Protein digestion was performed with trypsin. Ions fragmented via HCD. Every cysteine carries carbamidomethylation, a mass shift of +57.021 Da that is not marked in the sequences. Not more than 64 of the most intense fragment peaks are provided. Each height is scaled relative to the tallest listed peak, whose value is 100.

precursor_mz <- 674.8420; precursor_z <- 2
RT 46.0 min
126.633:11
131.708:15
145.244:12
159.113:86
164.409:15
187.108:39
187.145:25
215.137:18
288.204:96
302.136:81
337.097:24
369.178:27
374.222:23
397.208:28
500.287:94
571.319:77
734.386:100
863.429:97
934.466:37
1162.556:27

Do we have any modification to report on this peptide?
Yes, deamidation on N10.

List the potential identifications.
SVDLAEYAPN[Deamidated]LR
Confidence: 99%

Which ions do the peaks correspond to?
y_6+ 734.386 | y_7+ 863.429 | y_2+ 288.204 | y_4+ 500.287 | a_2+ 159.113 | b_3+ 302.136 | y_5+ 571.319 | b_2+ 187.108 | y_8+ 934.466 | b_4-H2O+ 397.208